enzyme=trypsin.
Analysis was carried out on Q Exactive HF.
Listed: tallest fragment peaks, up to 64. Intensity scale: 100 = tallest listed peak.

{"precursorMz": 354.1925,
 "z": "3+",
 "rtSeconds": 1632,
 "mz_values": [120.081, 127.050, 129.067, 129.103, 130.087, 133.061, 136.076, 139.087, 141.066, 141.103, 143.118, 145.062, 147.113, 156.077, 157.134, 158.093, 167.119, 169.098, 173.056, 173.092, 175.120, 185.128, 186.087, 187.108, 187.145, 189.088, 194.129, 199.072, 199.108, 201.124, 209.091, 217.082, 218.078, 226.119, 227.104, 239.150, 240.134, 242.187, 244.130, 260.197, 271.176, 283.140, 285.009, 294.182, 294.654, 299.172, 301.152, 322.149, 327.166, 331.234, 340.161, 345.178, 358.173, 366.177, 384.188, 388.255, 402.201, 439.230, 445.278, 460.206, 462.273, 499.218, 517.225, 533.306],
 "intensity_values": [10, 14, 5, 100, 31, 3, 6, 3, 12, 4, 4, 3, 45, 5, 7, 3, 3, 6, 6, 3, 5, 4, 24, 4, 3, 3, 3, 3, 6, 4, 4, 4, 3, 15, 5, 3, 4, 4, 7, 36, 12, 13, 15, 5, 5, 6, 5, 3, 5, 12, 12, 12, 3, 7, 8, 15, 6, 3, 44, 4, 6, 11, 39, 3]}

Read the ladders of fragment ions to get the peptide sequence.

The precursor at m/z 354.1925 with charge 3+ has a neutral mass of 1059.556 Da.

The y-ion series, read from the C-terminus, with a start of 19.018 (water plus a proton):
y1 147.113: +128.095 = K
y2 260.197: +113.084 = L/I
y3 331.234: +71.037 = A
y4 388.255: +57.021 = G
y5 445.278: +57.023 = G
From: last y ion; to: whole peptide (MH+); difference: 615.28 = an open gap

Reading from the N-terminal end, the b series starts at a proton (1.007):
b2 173.056: +172.049 = a gap that fits D + G (order open)
b3 301.152: +128.096 = K
b4 402.201: +101.049 = T
b5 517.225: +115.024 = D

Between the cleavages of b 517.225 and y 445.278, by the precursor mass: 99.07 = V

So far the sequence reads [172.049]KTDVGGALK, with masses in place of the unread parts. I and L are not distinguished.

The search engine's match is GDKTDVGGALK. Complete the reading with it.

GD weighs 172.048, for the gap of 172.049.
Whole peptide: calculated 1059.556 Da, measured 1059.556.

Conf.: high, 99%
Assignments: internal GA at 129.067; y1-H2O at 129.103; y1-NH3 at 130.087; a2 at 145.062; y1 at 147.113; internal AL-CO at 157.134; b2 at 173.056; internal AL at 185.128; internal GGA at 186.087; internal TD-CO at 189.088; internal TD-H2O at 199.072; internal TD at 217.082; y2-H2O at 242.187; internal DK at 244.130; y2 at 260.197; b3-H2O at 283.140; internal GGAL at 299.172; b3 at 301.152; internal DKT-H2O at 327.166; y3 at 331.234; internal DKT at 345.178; b4-H2O at 384.188; y4 at 388.255; b4 at 402.201; y5 at 445.278; internal DKTD at 460.206; b5-H2O at 499.218; b5 at 517.225